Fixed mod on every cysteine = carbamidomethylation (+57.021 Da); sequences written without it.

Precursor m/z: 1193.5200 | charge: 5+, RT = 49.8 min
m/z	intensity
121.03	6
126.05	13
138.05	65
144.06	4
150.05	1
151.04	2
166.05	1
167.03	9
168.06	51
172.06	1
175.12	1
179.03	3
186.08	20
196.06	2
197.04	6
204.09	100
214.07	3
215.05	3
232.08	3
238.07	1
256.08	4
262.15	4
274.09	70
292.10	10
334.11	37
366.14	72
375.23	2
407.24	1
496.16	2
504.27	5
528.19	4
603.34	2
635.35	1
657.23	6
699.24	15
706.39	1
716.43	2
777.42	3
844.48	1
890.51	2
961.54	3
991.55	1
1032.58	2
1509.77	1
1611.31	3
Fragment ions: 138.05 = ox HexNAc fragment | 144.06 = ox HexNAc fragment | 168.06 = ox HexNAc-2H2O | 175.12 = y1 | 186.08 = ox HexNAc-H2O | 204.09 = ox HexNAc | 262.15 = y2 | 274.09 = ox NeuAc-H2O | 292.10 = ox NeuAc | 366.14 = ox HexHexNAc | 375.23 = y3 | 407.24 = b4 | 504.27 = y4 | 528.19 = ox Hex2HexNAc | 603.34 = y5 | 635.35 = b6 | 657.23 = ox HexHexNAcNeuAc | 706.39 = b7 | 716.43 = y6 | 777.42 = b8 | 844.48 = y7 | 890.51 = b9 | 961.54 = b10 | 991.55 = y8 | 1032.58 = b11 | 1509.77 = Y0++ | 1611.31 = Y1++
Possible peptides: {"VVHAVEAALAAFNAQNNGSYFQLVEISR plus an N-glycan near 2944 Da; its composition is open, taking the precursor as the M+1 isotope peak": "90%"}

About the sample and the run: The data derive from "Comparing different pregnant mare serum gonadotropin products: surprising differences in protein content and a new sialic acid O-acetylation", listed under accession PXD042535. Species: Equus caballus. Conditions of this sample: material: pregnant mare serum gonadotropin product; product: company A. Enzymatic digestion was performed using trypsin. Measurements were performed with Q Exactive as the instrument.